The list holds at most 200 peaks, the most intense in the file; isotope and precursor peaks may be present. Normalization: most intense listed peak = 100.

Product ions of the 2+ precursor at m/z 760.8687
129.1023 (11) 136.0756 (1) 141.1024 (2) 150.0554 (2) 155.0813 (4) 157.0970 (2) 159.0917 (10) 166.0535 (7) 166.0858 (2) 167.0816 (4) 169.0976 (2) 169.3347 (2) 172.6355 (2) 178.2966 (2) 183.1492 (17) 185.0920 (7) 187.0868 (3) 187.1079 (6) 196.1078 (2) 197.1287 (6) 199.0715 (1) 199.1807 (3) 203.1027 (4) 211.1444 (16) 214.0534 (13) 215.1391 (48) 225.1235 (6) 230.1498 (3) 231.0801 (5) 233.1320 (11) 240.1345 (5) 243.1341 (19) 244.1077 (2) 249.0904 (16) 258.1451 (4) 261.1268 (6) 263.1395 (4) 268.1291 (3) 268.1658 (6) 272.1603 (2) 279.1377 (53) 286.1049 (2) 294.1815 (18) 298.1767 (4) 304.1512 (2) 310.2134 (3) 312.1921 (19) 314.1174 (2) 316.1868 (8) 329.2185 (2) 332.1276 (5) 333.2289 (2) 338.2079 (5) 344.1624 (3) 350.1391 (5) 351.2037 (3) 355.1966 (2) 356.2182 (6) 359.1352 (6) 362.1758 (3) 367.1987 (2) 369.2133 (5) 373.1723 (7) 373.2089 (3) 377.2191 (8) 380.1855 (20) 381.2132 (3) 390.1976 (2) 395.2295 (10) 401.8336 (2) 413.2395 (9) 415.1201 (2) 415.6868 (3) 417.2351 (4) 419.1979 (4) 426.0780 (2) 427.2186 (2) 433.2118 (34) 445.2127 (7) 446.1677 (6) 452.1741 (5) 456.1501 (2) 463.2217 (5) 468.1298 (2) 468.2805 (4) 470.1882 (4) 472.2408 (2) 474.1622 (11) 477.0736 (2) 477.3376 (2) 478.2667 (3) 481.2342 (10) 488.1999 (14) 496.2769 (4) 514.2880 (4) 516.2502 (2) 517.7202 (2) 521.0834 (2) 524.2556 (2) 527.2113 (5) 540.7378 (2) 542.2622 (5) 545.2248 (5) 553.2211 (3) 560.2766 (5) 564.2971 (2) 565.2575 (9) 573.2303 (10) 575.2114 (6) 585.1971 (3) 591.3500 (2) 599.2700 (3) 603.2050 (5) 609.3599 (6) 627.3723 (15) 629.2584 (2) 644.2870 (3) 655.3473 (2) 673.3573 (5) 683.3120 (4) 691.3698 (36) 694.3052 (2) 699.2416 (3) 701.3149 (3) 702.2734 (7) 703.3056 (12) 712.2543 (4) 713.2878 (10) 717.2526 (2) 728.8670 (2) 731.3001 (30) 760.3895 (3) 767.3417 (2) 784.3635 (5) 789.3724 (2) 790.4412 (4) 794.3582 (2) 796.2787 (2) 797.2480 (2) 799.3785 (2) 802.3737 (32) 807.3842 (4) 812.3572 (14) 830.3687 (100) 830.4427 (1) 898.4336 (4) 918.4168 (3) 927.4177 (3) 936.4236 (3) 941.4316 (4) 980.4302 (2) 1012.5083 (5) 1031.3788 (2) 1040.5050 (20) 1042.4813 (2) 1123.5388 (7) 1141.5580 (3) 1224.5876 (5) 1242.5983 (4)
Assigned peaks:
- immonium W, 159.0917
- internal PI-CO, 183.1492
- internal TT-H2O, 185.0920
- internal VP, 197.1287
- internal TT, 203.1027
- internal PI, 211.1444
- y2-CH4SO, 215.1391
- a2, 230.1498
- internal TM(ox)-H2O, 231.0801
- b2-H2O, 240.1345
- internal GW, 244.1077
- internal TM(ox), 249.0904
- b2, 258.1451
- y2-H2O, 261.1268
- y2, 279.1377
- internal PIT-H2O, 294.1815
- internal VPI, 310.2134
- internal PIT, 312.1921
- y3-CH4SO, 316.1868
- internal TTM(ox)-H2O, 332.1276
- internal TTM(ox), 350.1391
- internal DGW, 359.1352
- y3-H2O, 362.1758
- b3, 373.1723
- y3, 380.1855
- internal PITT, 413.2395
- b7²⁺, 415.6868
- y4-CH4SO, 417.2351
- y4-H2O, 463.2217
- b4-H2O, 470.1882
- internal DDGW, 474.1622
- y4, 481.2342
- b4, 488.1999
- b5-H2O, 527.2113
- b5, 545.2248
- internal PITTM(ox), 560.2766
- y6-CH4SO, 627.3723
- y6-H2O, 673.3573
- y6, 691.3698
- a6, 703.3056
- b6-H2O, 713.2878
- precursor-CH4SO²⁺, 728.8670
- b6, 731.3001
- y7, 790.4412
- a7, 802.3737
- b7-H2O, 812.3572
- b7, 830.3687
- b8, 927.4177
- a9, 1012.5083
- b9, 1040.5050
- b10-H2O, 1123.5388
- b10, 1141.5580
- b11-H2O, 1224.5876
- b11, 1242.5983
Top hit: KEDDGWVPITTM(ox)L (99%)
Molecular formula: C67H105N15O23S
Calculated monoisotopic mass: 1519.7228 Da
Precursor mass error: +0.0 ppm
Matched intensity: 62%
Bonds covered: 10 of 12
Protein's organism: Caenorhabditis elegans
Stretches of unproven order: K1-E2, M12-L13

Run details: The specimen is from Caenorhabditis elegans. Sample conditions: strain: syp-4::ha(ie29); gfp::cosa-1(meIs8); genotype: HA-tagged SYP-4, GFP-tagged COSA-1; material: meiotic nuclei from germline; time: young adult (48 hours after L1); medium: peptone-enriched nematode growth medium with E. coli OP50; treatment: bait: anti-HA antibody (SYP-4::HA); extract: anti-HA immunoprecipitation, in-gel digestion. Proteolysis: chymotrypsin.